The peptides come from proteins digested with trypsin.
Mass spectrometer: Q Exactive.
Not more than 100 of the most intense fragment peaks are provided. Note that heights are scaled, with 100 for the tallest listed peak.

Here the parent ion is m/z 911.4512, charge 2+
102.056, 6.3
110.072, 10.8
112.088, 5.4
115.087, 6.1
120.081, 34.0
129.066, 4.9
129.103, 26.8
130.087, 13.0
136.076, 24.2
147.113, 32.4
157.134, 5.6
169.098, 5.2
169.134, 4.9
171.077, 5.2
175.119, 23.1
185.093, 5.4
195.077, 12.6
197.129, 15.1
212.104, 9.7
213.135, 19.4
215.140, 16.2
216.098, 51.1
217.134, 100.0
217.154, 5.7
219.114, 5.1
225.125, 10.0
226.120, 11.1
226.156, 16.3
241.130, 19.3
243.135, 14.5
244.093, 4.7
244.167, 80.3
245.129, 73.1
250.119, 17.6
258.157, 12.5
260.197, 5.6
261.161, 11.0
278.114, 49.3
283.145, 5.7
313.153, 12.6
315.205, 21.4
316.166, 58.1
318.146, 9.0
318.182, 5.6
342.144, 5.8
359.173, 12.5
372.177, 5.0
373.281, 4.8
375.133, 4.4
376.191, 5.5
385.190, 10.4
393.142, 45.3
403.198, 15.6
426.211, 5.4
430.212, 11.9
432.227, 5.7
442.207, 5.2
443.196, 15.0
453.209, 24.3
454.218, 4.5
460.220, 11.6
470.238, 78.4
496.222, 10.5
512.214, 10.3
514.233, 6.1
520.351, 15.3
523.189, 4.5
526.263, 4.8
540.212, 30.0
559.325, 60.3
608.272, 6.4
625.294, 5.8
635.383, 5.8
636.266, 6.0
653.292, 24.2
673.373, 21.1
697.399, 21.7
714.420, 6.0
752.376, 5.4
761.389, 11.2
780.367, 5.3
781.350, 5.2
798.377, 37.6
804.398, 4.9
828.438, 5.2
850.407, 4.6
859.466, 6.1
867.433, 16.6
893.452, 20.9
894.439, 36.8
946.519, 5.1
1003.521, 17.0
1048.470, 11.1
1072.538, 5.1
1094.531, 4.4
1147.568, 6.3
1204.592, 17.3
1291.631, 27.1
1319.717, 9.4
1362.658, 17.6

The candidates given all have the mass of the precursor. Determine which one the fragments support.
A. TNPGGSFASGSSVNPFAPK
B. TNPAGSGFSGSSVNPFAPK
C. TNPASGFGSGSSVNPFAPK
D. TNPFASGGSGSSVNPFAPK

Answer: D, TNPFASGGSGSSVNPFAPK. Ion matches (b and y): 10 for A, 9 for B, 10 for C and 14 for D.

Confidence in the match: 90%
Peak identities:
imm F: 120.081
y1-H2O: 129.103
y1-NH3: 130.087
y1: 147.113
b2: 216.098
y2-H2O: 226.156
y2: 244.167
b3: 313.153
y3: 315.205
int(PFA): 316.166
int(NPF): 359.173
int(PFAS): 403.198
int(NPFA): 430.212
a4: 432.227
b4-H2O: 442.207
b4-NH3: 443.196
b4: 460.220
b5-NH3: 514.233
y5: 559.325
y6: 673.373
y8: 859.466
y10: 1003.521
y11-H2O: 1072.538
y12: 1147.568
y13: 1204.592
y14: 1291.631
y15: 1362.658